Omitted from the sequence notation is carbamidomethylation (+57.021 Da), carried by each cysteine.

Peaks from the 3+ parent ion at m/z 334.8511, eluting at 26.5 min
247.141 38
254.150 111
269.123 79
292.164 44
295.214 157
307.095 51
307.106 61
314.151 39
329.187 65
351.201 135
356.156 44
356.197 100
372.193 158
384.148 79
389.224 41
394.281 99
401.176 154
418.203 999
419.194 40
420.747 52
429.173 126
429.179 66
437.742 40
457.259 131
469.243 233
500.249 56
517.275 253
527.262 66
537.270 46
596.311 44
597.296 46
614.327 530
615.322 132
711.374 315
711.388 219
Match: YKPPVNER
Estimated confidence: very high, 98%
Other candidates: none found
Chemical formula: C45H71N13O13; Monoisotopic mass: 1001.5294 Da; Precursor error: +2.0 ppm; Intensity explained: 62%; Bond coverage: 4 of 7; Measured neutral mass: 1001.531 Da; Residues the ladder does not order: Y1-K2, N6-R8
Labelled peaks: 292.164 [b2]; 356.197 [y6^2]; 372.193 [b3-17]; 389.224 [b3]; 401.176 [y3-17]; 418.203 [y3]; 469.243 [b4-17]; 500.249 [y4-17]; 517.275 [y4]; 537.270 [int. PPVNE]; 596.311 [y5-18]; 597.296 [y5-17]; 614.327 [y5]; 711.374 [y6]

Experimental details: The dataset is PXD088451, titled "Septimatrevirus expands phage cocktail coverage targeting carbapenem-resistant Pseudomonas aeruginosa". The sample was digested using trypsin. Spectra were acquired on timsTOF HT.